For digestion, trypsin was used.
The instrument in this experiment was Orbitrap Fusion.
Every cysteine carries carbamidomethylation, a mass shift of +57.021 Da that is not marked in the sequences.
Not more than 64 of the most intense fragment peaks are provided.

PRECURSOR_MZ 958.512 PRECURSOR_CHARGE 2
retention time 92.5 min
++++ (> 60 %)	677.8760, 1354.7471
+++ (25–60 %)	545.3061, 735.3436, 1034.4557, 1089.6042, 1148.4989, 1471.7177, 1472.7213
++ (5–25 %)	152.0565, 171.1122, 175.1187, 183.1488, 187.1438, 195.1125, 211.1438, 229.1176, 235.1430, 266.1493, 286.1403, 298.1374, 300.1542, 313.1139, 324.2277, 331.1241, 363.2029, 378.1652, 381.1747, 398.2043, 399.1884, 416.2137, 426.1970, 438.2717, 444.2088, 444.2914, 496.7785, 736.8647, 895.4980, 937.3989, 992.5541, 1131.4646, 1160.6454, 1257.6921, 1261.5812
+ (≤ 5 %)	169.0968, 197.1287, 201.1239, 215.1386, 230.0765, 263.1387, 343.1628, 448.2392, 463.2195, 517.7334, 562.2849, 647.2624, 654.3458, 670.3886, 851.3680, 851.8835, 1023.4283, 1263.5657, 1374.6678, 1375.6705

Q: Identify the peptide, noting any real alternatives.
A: {"YVDLAPPAPPPGAPEGIVR": "fairly high"}

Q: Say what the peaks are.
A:
- 175.1187: y1
- 444.2914: y4
- 670.3886: y6
- 895.4980: y9
- 992.5541: y10
- 496.7785: y10^2
- 1089.6042: y11
- 545.3061: y11^2
- 1160.6454: y12
- 1257.6921: y13
- 1354.7471: y14
- 677.8760: y14^2
- 263.1387: b2
- 378.1652: b3
- 562.2849: b5
- 235.1430: a2
- 169.0968: internal AP
- 171.1122: internal GI
- 195.1125: internal PP
- 201.1239: internal DL-CO
- 229.1176: internal DL
- 266.1493: internal APP
- 298.1374: internal APE
- 300.1542: internal DLA
- 363.2029: internal PPAP
Probably co-isolated: GGDTLPLINPSDGTEICR, 2+, precursor 957.96. Ions: b3 230.0765, b4 331.1241, b5 444.2088, b7 654.3458, y6 735.3436, y8 937.3989, y9 1034.4557, y10 1148.4989, y11 1261.5812, y12 1374.6678, y13 1471.7177